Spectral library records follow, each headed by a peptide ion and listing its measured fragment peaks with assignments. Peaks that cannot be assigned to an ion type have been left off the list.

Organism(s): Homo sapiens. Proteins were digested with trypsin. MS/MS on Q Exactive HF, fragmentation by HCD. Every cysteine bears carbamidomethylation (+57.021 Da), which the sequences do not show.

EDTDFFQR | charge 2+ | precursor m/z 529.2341
(120.081, 999) imm F
(175.119, 155) y1
(217.082, 84) a2
(227.066, 93) b2-18
(303.178, 101) y2
(450.246, 229) y3
(597.315, 226) y4
(712.340, 118) y5
Match confidence: 0.99

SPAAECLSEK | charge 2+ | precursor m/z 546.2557
(129.102, 999) y1-18
(130.086, 716) y1-17
(147.113, 976) y1
(157.097, 576) a2
(185.092, 459) b2
(256.129, 258) b3
(363.187, 200) y3
(502.740, 406) y9^2
(636.302, 190) y5
(765.345, 233) y6
(836.382, 490) y7
(907.419, 580) y8
Match confidence: 0.99

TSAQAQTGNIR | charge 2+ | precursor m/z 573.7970
(161.092, 183) a2
(171.076, 331) b2-18
(175.119, 201) y1
(189.087, 240) b2
(242.113, 258) b3-18
(435.232, 195) y8-18^2
(459.268, 159) y4
(560.314, 419) y5
(688.374, 499) y6
(759.411, 999) y7
(870.444, 118) y8-17
(887.469, 344) y8
(958.508, 226) y9
Match confidence: 0.99

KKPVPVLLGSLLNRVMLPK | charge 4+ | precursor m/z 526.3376
(129.102, 328) b2^2
(147.113, 221) y1
(169.134, 443) int. PV-28
(185.165, 198) int. VL-28
(197.129, 292) int. PV
(213.159, 103) int. VL
(226.155, 210) y2-18
(244.166, 999) y2
(257.197, 87) b2
(275.690, 165) b5^2
(310.212, 102) int. PVL
(325.223, 197) b6^2
(357.250, 95) y3
(381.765, 121) b7^2
(453.317, 238) b4
(585.855, 99) y10^2
(614.366, 732) y11^2
(649.439, 171) b6
(670.907, 371) y12^2
(727.448, 228) y13^2
(762.523, 173) b7
Match confidence: 0.99